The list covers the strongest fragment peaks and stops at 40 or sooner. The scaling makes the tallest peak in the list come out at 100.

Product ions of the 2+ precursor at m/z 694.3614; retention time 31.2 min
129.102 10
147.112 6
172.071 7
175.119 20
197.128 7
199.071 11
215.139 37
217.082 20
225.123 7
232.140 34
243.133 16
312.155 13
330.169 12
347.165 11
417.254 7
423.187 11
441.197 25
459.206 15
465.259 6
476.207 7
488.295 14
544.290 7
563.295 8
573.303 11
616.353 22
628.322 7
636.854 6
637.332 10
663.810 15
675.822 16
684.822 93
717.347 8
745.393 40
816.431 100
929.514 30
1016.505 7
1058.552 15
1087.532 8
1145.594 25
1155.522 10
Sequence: ELSEIAEQAK[GG]R [99%]
PTMs: a diglycine remnant of ubiquitin on K10 | Chemical formula: C57H98N18O22 | Cleavages seen: 9 of 10 | Order taken from the database: E1-L2
Fragment annotation:
175.119	y1
199.071	int SE-H2O
215.139	a2
217.082	int SE
225.123	b2-H2O
243.133	b2
312.155	b3-H2O
330.169	b3
417.254	y2
441.197	b4-H2O
459.206	b4
465.259	y7^2
488.295	y3
573.303	y9^2
616.353	y4
745.393	y5
816.431	y6
929.514	y7
1058.552	y8
1145.594	y9

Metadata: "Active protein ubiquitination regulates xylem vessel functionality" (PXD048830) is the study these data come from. Derived from Arabidopsis thaliana. Arabidopsis seedlings carrying inducible VND7-VP16-GR, vector control, and seiv6 or seiv9 suppressor mutants were treated with dexamethasone or DMSO for 6 h. Ubiquitinated peptides were enriched and profiled to see how VND7 induction changes ubiquitination and how seiv mutations disturb it. The sample: material: seedling; treatment: dexamethasone (DEX); dose: 10 uM; time: 6 h; medium: Murashige and Skoog medium; extract: ubiquitin remnant (K-ε-GG) peptide immunoprecipitation. Enzyme used for proteolysis: trypsin. These are HCD spectra acquired on Q Exactive Plus.